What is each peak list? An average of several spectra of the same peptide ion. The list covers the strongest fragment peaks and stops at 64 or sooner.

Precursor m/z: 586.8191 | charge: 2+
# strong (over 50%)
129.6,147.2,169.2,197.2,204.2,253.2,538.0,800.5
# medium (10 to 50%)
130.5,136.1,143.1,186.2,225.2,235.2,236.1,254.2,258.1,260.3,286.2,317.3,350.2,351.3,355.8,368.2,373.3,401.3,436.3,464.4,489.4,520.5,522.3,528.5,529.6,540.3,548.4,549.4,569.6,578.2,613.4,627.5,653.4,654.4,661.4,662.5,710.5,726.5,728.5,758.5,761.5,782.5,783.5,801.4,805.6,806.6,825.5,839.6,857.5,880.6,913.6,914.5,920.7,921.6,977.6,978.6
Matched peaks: b2 (253.2), y1 (147.2), b7 (800.5), y2 (260.3), b6 (653.4), y8 (920.7), b7 13C (801.4), a2 (225.2), y9(2+) (529.6), b3 (368.2), b5 (540.3), b8 (913.6), b6 13C (654.4), y4 (520.5), y7 (805.6), y3 (373.3), b7-H2O (782.5), b5-H2O (522.3), b8 13C (914.5), b2-H2O (235.2), b3-H2O (350.2)
Peptide: DHDTALFILK [very strong, 99%]
Molecular formula: C54H85N13O16 | Explained intensity: 36% | Backbone bonds with an ion: 8 of 9

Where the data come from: Origin (species): Zea mays. Spectra were acquired by HCD fragmentation. Fragments were measured at unit resolution, so match them within 0.5 m/z.